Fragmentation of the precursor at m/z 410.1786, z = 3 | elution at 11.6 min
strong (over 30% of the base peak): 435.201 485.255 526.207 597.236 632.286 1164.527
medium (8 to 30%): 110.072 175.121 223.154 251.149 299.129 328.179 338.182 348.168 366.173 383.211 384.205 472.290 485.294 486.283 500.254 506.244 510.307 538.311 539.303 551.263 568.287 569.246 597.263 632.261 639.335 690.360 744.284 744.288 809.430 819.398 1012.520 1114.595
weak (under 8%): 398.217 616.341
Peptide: HIDC[+57.0215]AM[+15.9949]FYR (almost certain, 99%)
PTMs: carbamidomethylation on C4 and oxidation on M6
Formula: C53H77N15O15S2
Precursor error: -2.1 ppm
Cleavages seen: 7 of 8
Measured neutral mass: 1227.514 Da
Residues whose order the peaks leave open: H1-I2
Identified fragments: 175.121 [y1], 338.182 [y2], 485.255 [y3], 632.286 [y4], 251.149 [b2], 366.173 [b3], 526.207 [b4], 597.236 [b5], 299.129 [b5++], 744.284 [b6], 568.287 [y4-CH4SO], 348.168 [b3-H2O], 223.154 [a2], 569.246 [a5], 110.072 [imm. H]

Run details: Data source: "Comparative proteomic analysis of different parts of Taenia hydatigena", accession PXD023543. The sample material stems from Taenia hydatigena. The peptides come from proteins digested with trypsin. Data acquired on TripleTOF 5600.